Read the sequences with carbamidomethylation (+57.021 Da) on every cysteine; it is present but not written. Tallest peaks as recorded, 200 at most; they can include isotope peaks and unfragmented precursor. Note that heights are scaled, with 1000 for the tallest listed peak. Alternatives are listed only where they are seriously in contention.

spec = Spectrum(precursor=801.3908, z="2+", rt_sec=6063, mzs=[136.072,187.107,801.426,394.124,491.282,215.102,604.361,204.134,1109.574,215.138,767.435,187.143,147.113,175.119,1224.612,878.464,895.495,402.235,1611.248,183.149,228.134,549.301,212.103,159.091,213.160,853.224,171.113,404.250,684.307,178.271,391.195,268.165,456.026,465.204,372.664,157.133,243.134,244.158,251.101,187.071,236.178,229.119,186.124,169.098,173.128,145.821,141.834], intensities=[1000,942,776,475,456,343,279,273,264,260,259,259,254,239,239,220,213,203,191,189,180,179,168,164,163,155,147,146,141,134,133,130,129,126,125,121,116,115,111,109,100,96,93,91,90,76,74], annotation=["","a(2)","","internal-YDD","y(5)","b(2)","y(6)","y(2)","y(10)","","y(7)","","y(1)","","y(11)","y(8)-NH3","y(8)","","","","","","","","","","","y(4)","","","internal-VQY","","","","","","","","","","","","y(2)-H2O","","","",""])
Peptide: DVYDDVQYLSSLGK - 0.99
Bond coverage: 10 of 13
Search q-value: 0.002
From protein: Band 7 domain-containing protein (g.35391, A0A1B6FYQ0)
Location: 156-169
Residues the ladder does not order: D1-V2, D5-V6, S11-L12

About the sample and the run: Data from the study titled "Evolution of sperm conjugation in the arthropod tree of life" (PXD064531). The sample: organism: Cuerna striata; material: spermatostyles (pooled from several males); extract: SDS-PAGE gel slice, in-gel tryptic digest; fraction: gel slice 3. Proteins were proteolysed with trypsin. The instrument used was Orbitrap Fusion Lumos.